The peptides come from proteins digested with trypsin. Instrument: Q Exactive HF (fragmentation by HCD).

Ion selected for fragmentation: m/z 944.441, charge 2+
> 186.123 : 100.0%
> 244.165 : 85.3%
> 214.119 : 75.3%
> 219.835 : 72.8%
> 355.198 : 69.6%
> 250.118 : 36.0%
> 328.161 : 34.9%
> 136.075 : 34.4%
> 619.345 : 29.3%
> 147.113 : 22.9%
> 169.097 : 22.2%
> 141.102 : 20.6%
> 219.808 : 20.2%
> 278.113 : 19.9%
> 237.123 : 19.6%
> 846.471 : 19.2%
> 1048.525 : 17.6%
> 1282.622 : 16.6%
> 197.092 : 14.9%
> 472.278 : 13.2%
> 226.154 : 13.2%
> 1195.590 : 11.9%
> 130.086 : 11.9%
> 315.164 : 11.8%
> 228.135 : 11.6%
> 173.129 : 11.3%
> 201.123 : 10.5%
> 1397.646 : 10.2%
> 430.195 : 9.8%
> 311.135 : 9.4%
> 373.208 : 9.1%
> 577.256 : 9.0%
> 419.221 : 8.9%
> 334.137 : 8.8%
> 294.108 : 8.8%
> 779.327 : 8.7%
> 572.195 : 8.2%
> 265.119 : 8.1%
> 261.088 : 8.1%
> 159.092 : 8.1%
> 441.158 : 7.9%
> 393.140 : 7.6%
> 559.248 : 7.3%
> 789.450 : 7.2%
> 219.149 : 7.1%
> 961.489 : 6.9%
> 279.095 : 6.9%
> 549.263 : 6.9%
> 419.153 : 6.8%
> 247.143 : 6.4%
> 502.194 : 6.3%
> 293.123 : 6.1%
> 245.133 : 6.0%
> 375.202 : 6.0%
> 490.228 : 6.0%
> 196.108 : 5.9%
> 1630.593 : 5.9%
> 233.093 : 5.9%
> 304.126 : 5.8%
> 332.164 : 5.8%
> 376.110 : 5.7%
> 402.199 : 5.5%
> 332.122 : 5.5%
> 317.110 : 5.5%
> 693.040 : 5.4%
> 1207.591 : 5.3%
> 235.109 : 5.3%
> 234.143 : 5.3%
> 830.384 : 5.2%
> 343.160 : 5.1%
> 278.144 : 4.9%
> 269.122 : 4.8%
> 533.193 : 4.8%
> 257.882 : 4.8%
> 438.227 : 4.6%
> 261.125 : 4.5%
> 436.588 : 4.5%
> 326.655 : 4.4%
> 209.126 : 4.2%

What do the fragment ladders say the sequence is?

At charge 2+, a precursor m/z of 944.441 gives a neutral mass of 1886.867 Da.

y ladder as read from the C-terminus, with water plus a proton (19.018) as the base:
y1 147.113: +128.095 = K
y2 244.165: +97.052 = P
y3 373.208: +129.043 = E
y4 472.278: +99.070 = V
y5 619.345: +147.067 = F
y7 789.450: +170.105 = maybe A + V, or G + L/I; order not shown
y8 846.471: +57.021 = G
y9 961.489: +115.018 = D
y10 1048.525: +87.036 = S
y11 1195.590: +147.065 = F
y12 1282.622: +87.032 = S
y13 1397.646: +115.024 = D
Step from the last y ion to MH+: 490.23 = a gap of unknown composition

b-ion series, N-terminus onward, starting at 1.007 (a proton):
b2 214.119: +213.112 = maybe G + R, or N + V; order not shown
b3 328.161: +114.042 = N

b 328.161 plus y 1397.646 differs from the neutral mass plus two protons by 163.08 = Y

Combined: (213.112 Da)NYDSFSDG(170.105 Da)FVEPK. These steps give only the mass of each gap.

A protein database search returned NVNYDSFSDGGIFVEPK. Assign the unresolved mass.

NV accounts for the 213.112 gap (calc. 213.111).
GI accounts for the 170.105 gap (calc. 170.106).
Its calculated mass is 1886.869 Da, and the precursor gives 1886.867.

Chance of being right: 0.99
Ion assignments: 147.113: y1 | 244.165: y2 | 373.208: y3 | 472.278: y4 | 619.345: y5 | 789.450: y7 | 846.471: y8 | 961.489: y9 | 1048.525: y10 | 1195.590: y11 | 1282.622: y12 | 1397.646: y13 | 214.119: b2 | 328.161: b3 | 130.086: y1-NH3 | 226.154: y2-H2O | 355.198: y3-H2O | 196.108: b2-H2O | 197.092: b2-NH3 | 311.135: b3-NH3 | 186.123: a2 | 219.149: internal-FV-CO | 228.135: internal-GGI | 235.109: internal-SF | 247.143: internal-FV | 250.118: internal-NY-CO | 278.113: internal-NY | 279.095: internal-YD | 317.110: internal-SDGG | 343.160: internal-DGGI | 375.202: internal-GGIF | 393.140: internal-NYD | 136.075: imm Y